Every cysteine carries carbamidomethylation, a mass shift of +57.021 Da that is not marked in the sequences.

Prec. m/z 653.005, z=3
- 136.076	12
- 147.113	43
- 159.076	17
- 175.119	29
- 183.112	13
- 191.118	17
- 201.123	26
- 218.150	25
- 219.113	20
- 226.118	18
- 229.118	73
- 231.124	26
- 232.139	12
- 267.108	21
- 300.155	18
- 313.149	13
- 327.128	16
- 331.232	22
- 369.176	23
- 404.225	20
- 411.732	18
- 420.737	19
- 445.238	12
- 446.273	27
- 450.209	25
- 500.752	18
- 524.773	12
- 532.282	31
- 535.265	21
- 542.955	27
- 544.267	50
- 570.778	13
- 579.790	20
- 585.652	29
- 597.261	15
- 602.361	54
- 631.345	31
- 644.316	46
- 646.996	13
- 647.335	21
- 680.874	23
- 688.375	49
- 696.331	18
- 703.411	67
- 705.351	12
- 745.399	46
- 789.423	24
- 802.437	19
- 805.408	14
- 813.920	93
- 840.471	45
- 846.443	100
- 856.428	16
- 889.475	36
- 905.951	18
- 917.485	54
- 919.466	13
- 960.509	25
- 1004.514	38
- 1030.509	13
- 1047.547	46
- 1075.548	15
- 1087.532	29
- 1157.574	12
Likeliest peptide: SDKHEVTLSASAERDLAK (confidence 99%)
Modified residues: none; Molecular formula: C81H137N25O31; Intensity explained: 40%; Cleavages seen: 13 of 17; Source protein: Cytotoxic translational repressor of toxin-antitoxin stability system (FRAAL5060, Q0RFP1); Taxon: Frankia alni
Peak labels:
- 136.076	12 <?>
- 147.113	43 <y1>
- 159.076	17 <?>
- 175.119	29 <?>
- 183.112	13 <?>
- 191.118	17 <?>
- 201.123	26 <y2-NH3>
- 218.150	25 <y2>
- 219.113	20 <?>
- 226.118	18 <?>
- 229.118	73 <?>
- 231.124	26 <?>
- 232.139	12 <?>
- 267.108	21 <?>
- 300.155	18 <int. DLA>
- 313.149	13 <b3-H2O>
- 327.128	16 <?>
- 331.232	22 <y3>
- 369.176	23 <?>
- 404.225	20 <?>
- 411.732	18 <?>
- 420.737	19 <?>
- 445.238	12 <y8++>
- 446.273	27 <?>
- 450.209	25 <b4-H2O>
- 500.752	18 <?>
- 524.773	12 <?>
- 532.282	31 <?>
- 535.265	21 <?>
- 542.955	27 <y15+++>
- 544.267	50 <?>
- 570.778	13 <?>
- 579.790	20 <?>
- 585.652	29 <y16+++>
- 597.261	15 <b5>
- 602.361	54 <y5>
- 631.345	31 <y12++>
- 644.316	46 <?>
- 646.996	13 <parent-H2O+++>
- 647.335	21 <parent-NH3+++>
- 680.874	23 <y13++>
- 688.375	49 <?>
- 696.331	18 <b6>
- 703.411	67 <?>
- 705.351	12 <?>
- 745.399	46 <y14++>
- 789.423	24 <?>
- 802.437	19 <y7>
- 805.408	14 <y15-NH3++>
- 813.920	93 <y15++>
- 840.471	45 <?>
- 846.443	100 <?>
- 856.428	16 <?>
- 889.475	36 <y8>
- 905.951	18 <b17++>
- 917.485	54 <?>
- 919.466	13 <?>
- 960.509	25 <y9>
- 1004.514	38 <?>
- 1030.509	13 <y10-NH3>
- 1047.547	46 <y10>
- 1075.548	15 <?>
- 1087.532	29 <?>
- 1157.574	12 <?>
Another precursor seems to contribute: FASCHTGVGLTR/2 at m/z 653.32, with 175.12 y1; 219.11 b2; 446.27 y4; 703.41 y7; 840.47 y8; 1087.53 y10

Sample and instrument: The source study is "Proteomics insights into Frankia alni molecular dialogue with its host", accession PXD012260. Taxon: Frankia alni ACN14a. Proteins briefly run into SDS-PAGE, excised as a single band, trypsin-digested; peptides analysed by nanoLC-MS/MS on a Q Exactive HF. Conditions of this sample: strain: ACN14a. enzyme=trypsin.